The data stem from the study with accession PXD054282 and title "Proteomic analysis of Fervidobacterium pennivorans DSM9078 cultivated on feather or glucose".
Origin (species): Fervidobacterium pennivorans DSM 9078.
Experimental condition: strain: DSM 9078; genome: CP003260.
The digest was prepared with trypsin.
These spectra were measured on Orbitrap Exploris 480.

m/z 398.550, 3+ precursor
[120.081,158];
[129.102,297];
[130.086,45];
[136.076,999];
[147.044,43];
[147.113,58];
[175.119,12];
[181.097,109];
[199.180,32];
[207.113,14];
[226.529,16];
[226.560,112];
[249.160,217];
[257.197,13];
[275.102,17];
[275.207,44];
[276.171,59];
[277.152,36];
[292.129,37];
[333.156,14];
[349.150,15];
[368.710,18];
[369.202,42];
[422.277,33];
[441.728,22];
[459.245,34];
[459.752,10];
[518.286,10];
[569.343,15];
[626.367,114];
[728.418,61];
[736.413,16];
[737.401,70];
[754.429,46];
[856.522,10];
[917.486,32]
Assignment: YIYQGFFKK [99%]
Elemental formula: C61H84N12O13; Matched intensity: 83%; Residues whose order the peaks leave open: Y1-I2
Labelled peaks:
120.08: immonium F
129.10: y(1)-18
130.09: y(1)-17
136.08: immonium Y
147.11: y(1)
249.16: a(2)
257.20: y(2)-18
275.21: y(2)
276.17: internal FK
277.15: b(2)
292.13: internal YQ
333.16: internal QGF
349.15: internal YQG
369.20: y(6)-17^2
422.28: y(3)
459.25: y(7)^2
569.34: y(4)
626.37: y(5)
737.40: y(6)-17
754.43: y(6)
917.49: y(7)